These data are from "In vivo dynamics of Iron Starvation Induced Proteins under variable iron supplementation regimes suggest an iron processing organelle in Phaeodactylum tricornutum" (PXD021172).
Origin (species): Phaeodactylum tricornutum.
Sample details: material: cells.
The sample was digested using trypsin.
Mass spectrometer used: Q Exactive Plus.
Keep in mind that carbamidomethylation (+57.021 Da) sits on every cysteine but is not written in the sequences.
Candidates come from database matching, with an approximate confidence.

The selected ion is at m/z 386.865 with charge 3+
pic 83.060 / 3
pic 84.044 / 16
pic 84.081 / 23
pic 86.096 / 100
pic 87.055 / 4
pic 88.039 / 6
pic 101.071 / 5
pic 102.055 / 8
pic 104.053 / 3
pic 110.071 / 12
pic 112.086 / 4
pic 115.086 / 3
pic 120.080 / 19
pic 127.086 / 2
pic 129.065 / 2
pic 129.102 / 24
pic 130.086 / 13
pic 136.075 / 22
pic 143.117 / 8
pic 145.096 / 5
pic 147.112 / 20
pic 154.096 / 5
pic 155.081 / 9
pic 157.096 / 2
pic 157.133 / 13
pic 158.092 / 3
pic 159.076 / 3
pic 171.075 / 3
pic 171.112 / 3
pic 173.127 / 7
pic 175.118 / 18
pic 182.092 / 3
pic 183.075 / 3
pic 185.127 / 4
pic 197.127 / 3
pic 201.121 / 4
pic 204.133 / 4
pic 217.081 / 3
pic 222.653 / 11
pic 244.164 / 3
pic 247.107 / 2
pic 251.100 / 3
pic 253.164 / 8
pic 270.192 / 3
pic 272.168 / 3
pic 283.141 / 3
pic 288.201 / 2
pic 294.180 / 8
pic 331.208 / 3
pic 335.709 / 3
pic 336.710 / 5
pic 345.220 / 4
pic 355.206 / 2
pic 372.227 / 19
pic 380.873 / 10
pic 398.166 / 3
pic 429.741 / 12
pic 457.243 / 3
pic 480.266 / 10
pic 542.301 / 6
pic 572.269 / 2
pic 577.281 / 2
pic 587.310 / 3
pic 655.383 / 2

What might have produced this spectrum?
LRTTDDYFK [confident]

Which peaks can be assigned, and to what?
Imm-K-17: 84.081
Imm-L/I: 86.096
Imm-D: 88.039
Imm-R-17: 112.086
Imm-F: 120.080
b2-17^2: 127.086
y1-18: 129.102
y1-17: 130.086
Imm-Y: 136.075
y1: 147.112
b2-17: 253.164
b2: 270.192
y2: 294.180
y3: 457.243
y4: 572.269
b5: 587.310

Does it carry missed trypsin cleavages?
Yes: after R2 (1 in all).

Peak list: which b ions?
b2 and b5.